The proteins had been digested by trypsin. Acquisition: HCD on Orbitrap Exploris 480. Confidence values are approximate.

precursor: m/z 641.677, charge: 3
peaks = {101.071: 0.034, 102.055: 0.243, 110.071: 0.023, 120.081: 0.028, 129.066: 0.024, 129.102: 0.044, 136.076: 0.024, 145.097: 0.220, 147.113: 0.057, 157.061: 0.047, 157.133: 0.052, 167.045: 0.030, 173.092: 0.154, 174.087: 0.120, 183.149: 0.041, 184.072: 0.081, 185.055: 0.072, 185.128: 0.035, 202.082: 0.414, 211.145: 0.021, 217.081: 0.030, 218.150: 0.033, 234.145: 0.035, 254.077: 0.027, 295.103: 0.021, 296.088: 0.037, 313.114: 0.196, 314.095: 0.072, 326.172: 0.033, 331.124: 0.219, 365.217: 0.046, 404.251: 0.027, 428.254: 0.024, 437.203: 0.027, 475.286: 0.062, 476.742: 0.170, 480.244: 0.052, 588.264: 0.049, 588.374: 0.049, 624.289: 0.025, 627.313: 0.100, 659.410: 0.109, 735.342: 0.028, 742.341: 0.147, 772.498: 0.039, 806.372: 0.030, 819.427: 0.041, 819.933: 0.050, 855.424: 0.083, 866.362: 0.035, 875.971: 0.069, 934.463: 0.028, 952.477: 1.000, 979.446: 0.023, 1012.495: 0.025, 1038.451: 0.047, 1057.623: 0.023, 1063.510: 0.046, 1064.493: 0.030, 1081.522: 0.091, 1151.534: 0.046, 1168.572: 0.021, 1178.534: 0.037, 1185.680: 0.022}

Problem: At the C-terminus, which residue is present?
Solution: K, that is, lysine.

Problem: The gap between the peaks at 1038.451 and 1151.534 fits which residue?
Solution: Difference 113.083, in line with leucine or isoleucine (L/I) (residue mass 113.084).

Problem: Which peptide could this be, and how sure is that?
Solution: TAIDEAHQGDIIAIAGLSK (very strong, 99%)

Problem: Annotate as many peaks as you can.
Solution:
m/z 101.071: Imm-Q
m/z 102.055: Imm-E
m/z 110.071: Imm-H
m/z 129.102: y1-H2O
m/z 145.097: a2
m/z 147.113: y1
m/z 173.092: b2
m/z 234.145: y2
m/z 404.251: y4
m/z 475.286: y5
m/z 588.374: y6
m/z 659.410: y7
m/z 772.498: y8
m/z 819.427: y16++
m/z 819.933: y16++ M+1
m/z 875.971: y17++
m/z 1038.451: b10
m/z 1057.623: y11
m/z 1151.534: b11
m/z 1185.680: y12
Likely interfering peptide: NSEPLDFDFAK, charge 2, m/z 641.80; its peaks: b2 202.082, y2 218.150, b3 331.124, y3 365.217, y4 480.244, y5 627.313, y6 742.341, y7 855.424, y8 952.477, y9 1081.522